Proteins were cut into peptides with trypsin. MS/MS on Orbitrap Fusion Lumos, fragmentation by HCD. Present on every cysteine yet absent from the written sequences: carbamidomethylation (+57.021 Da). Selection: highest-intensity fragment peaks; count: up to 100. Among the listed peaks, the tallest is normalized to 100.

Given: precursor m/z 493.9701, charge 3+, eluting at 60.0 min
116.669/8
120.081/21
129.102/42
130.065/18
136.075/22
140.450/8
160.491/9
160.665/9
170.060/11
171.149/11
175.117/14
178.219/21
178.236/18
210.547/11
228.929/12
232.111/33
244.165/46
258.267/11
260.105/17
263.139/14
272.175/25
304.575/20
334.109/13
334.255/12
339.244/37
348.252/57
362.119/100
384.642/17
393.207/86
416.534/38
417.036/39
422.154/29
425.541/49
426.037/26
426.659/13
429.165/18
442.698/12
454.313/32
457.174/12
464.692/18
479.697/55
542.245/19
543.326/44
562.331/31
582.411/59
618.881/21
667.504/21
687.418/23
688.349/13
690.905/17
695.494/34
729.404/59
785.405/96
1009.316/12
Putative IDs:
* RLAIKLPDSEIPK (confidence 99%)
Modifications: none
Formula: C67H118N18O19
Monoisotopic mass: 1478.8821 Da
Error: +4.3 ppm
Cleavages seen: 6 of 12
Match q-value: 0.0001
Precursor neutral mass: 1478.888 Da
Explained peaks: 244.165 is y(2); 688.349 is y(6); 785.405 is y(7); 393.207 is y(7)^2; 454.313 is b(4); 582.411 is b(5); 695.494 is b(6); 348.252 is b(6)^2; 562.331 is b(10)^2; 618.881 is b(11)^2; 129.102 is y(1)-18; 339.244 is b(6)-18^2; 667.504 is a(6); 429.165 is internal PDSE; 542.245 is internal PDSEI